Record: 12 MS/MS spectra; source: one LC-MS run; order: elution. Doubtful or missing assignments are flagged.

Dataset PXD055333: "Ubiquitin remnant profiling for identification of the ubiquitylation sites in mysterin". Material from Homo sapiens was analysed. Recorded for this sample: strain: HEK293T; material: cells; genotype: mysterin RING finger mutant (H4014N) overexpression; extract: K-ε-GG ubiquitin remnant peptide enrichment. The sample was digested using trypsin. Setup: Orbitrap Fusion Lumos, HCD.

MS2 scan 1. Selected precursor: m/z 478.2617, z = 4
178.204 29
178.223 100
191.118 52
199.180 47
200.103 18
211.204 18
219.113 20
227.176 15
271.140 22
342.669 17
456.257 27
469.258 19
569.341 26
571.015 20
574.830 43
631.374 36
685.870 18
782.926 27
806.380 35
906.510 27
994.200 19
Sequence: FAQSTNLK[+114.0429]SHILTHAK
Probability: 90%
Mass error: +0.4 ppm; Neutral mass: 1909.018 Da; Order taken from the database: F1-A2, Q3-N6, S9-I11, T13-K16
Explained peaks: a(2) at 191.118 | y(9)²⁺ at 574.830 | y(10)²⁺ at 631.374 | y(4) at 456.257 | y(8) at 906.510 | y(5) at 569.341 | b(2) at 219.113

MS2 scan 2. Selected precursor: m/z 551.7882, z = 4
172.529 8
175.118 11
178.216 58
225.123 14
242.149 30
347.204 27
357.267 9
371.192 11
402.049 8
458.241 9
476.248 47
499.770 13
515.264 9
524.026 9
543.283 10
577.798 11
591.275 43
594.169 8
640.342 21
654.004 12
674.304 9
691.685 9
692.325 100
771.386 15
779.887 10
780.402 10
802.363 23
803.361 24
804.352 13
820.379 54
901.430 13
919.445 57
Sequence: IQEFKPSNK[+114.0429]VVQTDETAR
Probability: 70%
Other candidates: IQEFK[+114.0429]PSNKVVQTDETAR - 25%
Neutral mass: 2203.124 Da
Explained peaks (first sequence): y(6) at 692.325 | y(8) at 919.445 | y(7) at 820.379 | y(4) at 476.248 | y(5) at 591.275 | b(2) at 242.149 | y(3) at 347.204 | y(7)-NH3 at 803.361 | y(7)-H2O at 802.363 | PSNK[+114.0429]V internal at 640.342 | y(13)-NH3²⁺ at 771.386 | b(2)-NH3 at 225.123 | y(8)-H2O at 901.430 | y(1) at 175.118 | b(3) at 371.192 | y(13)²⁺ at 779.887 | y(4)-H2O at 458.241 | y(6)-H2O at 674.304

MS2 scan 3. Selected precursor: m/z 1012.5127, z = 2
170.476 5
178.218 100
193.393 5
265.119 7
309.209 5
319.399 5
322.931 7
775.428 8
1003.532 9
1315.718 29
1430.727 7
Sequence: YESLTDPSKLDSGK[+114.0429]ELK
Probability: 85%
Mass error: -0.1 ppm; Neutral mass: 2023.011 Da; Order taken from the database: Y1-T5, P7-K9, L10-D11, S12-K17
Explained peaks: y(11) at 1315.718 | y(8) at 1003.532 | y(6) at 775.428 | y(12) at 1430.727 | a(2) at 265.119

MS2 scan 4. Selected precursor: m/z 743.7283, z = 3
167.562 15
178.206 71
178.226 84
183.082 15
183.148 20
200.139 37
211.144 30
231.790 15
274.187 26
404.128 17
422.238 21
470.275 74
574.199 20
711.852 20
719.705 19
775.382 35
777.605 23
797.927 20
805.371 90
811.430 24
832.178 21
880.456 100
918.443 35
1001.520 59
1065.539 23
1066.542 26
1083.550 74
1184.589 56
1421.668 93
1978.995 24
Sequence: NLK[+114.0429]PIKPMQFLGDEETVR
Probability: 90%
Mass error: +0.3 ppm; Neutral mass: 2228.163 Da; Order taken from the database: N1-L2, P4-I5, P7-Q9, G12-T16, V17-R18
Explained peaks: y(15)²⁺ at 880.456 | y(12) at 1421.668 | y(7) at 805.371 | b(3) at 470.275 | y(16)²⁺ at 1001.520 | a(2) at 200.139 | y(13)²⁺ at 775.382 | y(8) at 918.443 | PI internal at 211.144 | y(9)+i at 1066.542 | y(2) at 274.187 | y(9) at 1065.539 | PI-CO internal at 183.148

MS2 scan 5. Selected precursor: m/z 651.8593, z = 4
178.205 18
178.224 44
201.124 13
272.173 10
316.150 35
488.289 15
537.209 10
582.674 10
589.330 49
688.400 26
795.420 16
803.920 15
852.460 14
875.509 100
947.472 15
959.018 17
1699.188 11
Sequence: YIK[+114.0429]DKYPNLQVIGGNVVTAAQAK
Probability: 35%
Other candidates: YIKDK[+114.0429]YPNLQVIGGNVVTAAQAK - 25%
Neutral mass: 2603.408 Da
Explained peaks (first sequence): y(6) at 589.330 | y(7) at 688.400 | b(16)²⁺ at 959.018 | y(5) at 488.289 | b(14)²⁺ at 852.460 | y(2)-NH3 at 201.124

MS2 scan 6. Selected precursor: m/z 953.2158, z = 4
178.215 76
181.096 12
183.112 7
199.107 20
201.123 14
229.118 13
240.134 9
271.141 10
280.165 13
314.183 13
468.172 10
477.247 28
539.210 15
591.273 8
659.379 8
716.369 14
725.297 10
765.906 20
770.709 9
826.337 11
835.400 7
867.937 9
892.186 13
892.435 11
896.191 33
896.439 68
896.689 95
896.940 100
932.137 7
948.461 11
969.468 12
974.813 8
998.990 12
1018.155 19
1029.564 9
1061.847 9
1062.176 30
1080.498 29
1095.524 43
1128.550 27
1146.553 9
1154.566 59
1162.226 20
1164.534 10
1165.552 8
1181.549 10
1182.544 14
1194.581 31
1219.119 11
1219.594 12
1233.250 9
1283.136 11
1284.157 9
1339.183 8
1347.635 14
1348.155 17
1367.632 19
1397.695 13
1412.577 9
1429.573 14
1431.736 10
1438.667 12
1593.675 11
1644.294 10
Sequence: IDPTVTMMQVEEKPDVTYSDVGGC[+57.0215]KEQIEK[+114.0429]LR
Probability: 90%
Mass error: +0.5 ppm; Neutral mass: 3808.834 Da; Order taken from the database: I1-D2, M8-V10, E12-K13, P14-V16, Y18-D20, G22-K25, E26-I28, E29-R32
Explained peaks: y(30)⁴⁺+3i at 896.940 | y(30)⁴⁺+2i at 896.689 | y(30)⁴⁺+i at 896.439 | y(19)²⁺ at 1154.566 | y(27)³⁺ at 1095.524 | y(30)⁴⁺ at 896.191 | y(30)³⁺ at 1194.581 | y(26)³⁺+i at 1062.176 | y(28)³⁺ at 1128.550 | y(12)²⁺ at 765.906 | y(29)³⁺ at 1162.226 | y(25)³⁺ at 1018.155 | y(11)²⁺ at 716.369 | y(22)²⁺ at 1347.635 | a(2) at 201.123 | b(2) at 229.118 | y(16)²⁺ at 998.990 | y(15)²⁺ at 948.461 | y(21)²⁺ at 1283.136 | b(21)-NH3²⁺ at 1181.549 | y(11) at 1431.736 | y(26)³⁺ at 1061.847 | y(7) at 1029.564 | y(4) at 659.379

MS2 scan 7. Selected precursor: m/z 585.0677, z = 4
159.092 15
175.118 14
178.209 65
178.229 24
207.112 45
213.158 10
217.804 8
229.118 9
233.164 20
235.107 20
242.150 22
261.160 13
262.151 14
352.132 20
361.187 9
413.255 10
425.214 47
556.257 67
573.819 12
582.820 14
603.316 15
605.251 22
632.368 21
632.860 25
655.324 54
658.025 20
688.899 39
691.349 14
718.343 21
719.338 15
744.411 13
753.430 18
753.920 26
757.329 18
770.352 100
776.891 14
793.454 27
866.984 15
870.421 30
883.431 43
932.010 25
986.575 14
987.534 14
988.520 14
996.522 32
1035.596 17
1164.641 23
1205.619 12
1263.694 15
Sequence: AYIQENLELVEK[+114.0429]GFSNLKK
Probability: 80%
Other candidates: AYIQENLELVEKGFSNLKK[+114.0429] - 15%; AYIQENLELVEKGFSNLK[+114.0429]K - 5%
Neutral mass: 2336.242 Da
Explained peaks (first sequence): a(2) at 207.112 | y(11)²⁺ at 688.899 | y(7) at 793.454 | y(9) at 1164.641 | y(10)²⁺ at 632.368 | b(2) at 235.107 | y(12)²⁺ at 753.430 | y(8) at 1035.596 | b(6) at 719.338 | y(10) at 1263.694 | y(14)²⁺ at 866.984 | y(9)²⁺ at 582.820 | y(12)-H2O²⁺ at 744.411 | y(9)-H2O²⁺ at 573.819

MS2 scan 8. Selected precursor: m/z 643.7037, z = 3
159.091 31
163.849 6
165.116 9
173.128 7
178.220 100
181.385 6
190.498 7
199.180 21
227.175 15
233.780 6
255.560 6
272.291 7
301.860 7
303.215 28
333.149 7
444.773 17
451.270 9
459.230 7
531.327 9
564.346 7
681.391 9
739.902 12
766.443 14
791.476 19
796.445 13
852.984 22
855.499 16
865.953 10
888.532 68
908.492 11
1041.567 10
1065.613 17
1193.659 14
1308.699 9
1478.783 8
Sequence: IGIK[+114.0429]ESLWPFLIDKR
Probability: 90%
Mass error: +0.5 ppm; Neutral mass: 1928.089 Da; Order taken from the database: G2-L7, F10-L11, I12-D13, K14-R15
Explained peaks: y(7) at 888.532 | imm. W at 159.091 | y(2) at 303.215 | y(6) at 791.476 | y(7)²⁺ at 444.773 | b(7) at 855.499 | y(14)²⁺ at 908.492 | b(8) at 1041.567 | y(4) at 531.327

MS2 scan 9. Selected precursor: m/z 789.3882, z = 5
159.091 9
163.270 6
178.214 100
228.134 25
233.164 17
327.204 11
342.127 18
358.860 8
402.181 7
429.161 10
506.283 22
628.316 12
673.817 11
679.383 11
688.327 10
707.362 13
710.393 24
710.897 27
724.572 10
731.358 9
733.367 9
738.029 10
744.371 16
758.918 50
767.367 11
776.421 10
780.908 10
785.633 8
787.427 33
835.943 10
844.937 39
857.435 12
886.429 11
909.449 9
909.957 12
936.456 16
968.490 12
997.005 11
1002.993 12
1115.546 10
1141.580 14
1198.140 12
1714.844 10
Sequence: LNVWDLSK[+114.0429]IGEEQSPEDAEDGPPELLFIHGGHTAK
Probability: 90%
Mass error: -0.6 ppm; Neutral mass: 3941.905 Da; Order taken from the database: L1-N2, W4-D5, L6-S14, P15-A18, P23-I28, H29-K35
Explained peaks: y(14)²⁺ at 758.918 | y(16)²⁺ at 844.937 | y(15)²⁺ at 787.427 | y(13)²⁺+i at 710.897 | b(2) at 228.134 | y(13)²⁺ at 710.393 | y(14)³⁺ at 506.283 | y(18)-NH3²⁺ at 936.456 | y(7) at 707.362 | b(14)²⁺ at 857.435 | b(5) at 628.316 | y(17)²⁺+i at 909.957 | b(3) at 327.204 | y(21)²⁺ at 1115.546 | y(16)-H2O²⁺ at 835.943 | SPED internal at 429.161 | y(17)²⁺ at 909.449 | imm. W at 159.091

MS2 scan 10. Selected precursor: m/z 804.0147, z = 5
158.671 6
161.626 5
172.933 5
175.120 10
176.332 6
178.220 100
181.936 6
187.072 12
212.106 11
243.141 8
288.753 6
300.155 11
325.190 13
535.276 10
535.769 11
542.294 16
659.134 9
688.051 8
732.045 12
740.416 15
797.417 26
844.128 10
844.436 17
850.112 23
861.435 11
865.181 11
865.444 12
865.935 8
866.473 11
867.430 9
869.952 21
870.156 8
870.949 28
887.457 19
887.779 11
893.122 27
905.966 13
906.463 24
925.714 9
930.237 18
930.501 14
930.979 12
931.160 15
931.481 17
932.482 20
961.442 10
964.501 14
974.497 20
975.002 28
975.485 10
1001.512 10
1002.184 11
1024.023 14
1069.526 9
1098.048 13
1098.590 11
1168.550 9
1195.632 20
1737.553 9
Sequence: DAIK[+114.0429]PNLMQTLEGTPVFVHAGPFANIAHGNSSIIADR
Probability: 90%
Mass error: -0.1 ppm; Neutral mass: 4015.037 Da; Order taken from the database: D1-A2, P5-L7, M8-Q9, T10-L11, G13-T14, P15-V16, A20-A27, G29-D36
Explained peaks: y(19)²⁺+i at 975.002 | y(26)³⁺ at 893.122 | y(23)³⁺ at 797.417 | y(18)²⁺+i at 906.463 | y(25)³⁺ at 850.112 | y(9) at 932.482 | y(19)²⁺ at 974.497 | y(23)²⁺ at 1195.632 | b(4) at 542.294 | y(28)³⁺ at 964.501 | y(20)²⁺ at 1024.023 | PNL internal at 325.190 | y(18)²⁺ at 905.966 | b(2) at 187.072 | y(21)³⁺ at 732.045 | y(17)-H2O²⁺ at 861.435 | b(7) at 866.473 | b(3) at 300.155 | y(1) at 175.120 | y(10)²⁺ at 535.276 | y(10) at 1069.526

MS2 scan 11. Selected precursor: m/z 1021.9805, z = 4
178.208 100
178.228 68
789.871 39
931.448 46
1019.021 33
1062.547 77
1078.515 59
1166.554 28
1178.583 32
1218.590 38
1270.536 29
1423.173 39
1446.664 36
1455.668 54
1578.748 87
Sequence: IGYNPDTVAFVPISGWNGDNM[+15.9949]LEPSANM[+15.9949]PWFK[+114.0429]GWK
Probability: 50%
Other candidates: IGYNPDTVAFVPISGWNGDNM[+15.9949]LEPSANM[+15.9949]PWFKGWK[+114.0429] - 10%
Neutral mass: 4083.893 Da
Explained peaks (first sequence): y(12) at 1578.748 | y(7) at 1062.547 | b(10) at 1078.515 | b(9) at 931.448 | y(12)²⁺ at 789.871

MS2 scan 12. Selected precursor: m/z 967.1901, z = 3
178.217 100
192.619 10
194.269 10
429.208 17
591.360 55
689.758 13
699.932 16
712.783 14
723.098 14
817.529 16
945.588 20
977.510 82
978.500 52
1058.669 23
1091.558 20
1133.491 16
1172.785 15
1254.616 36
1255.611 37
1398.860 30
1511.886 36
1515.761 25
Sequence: GK[+114.0429]EIDFDDVAAINPELLQLLPLHPK
Probability: 90%
Mass error: -0.2 ppm; Neutral mass: 2898.548 Da; Order taken from the database: G1-E3, I4-V9, A10-I12, N13-L16, P21-K25
Explained peaks: y(5) at 591.360 | y(13) at 1511.886 | y(9) at 1058.669 | y(8) at 945.588 | b(3) at 429.208 | b(9) at 1133.491 | y(7) at 817.529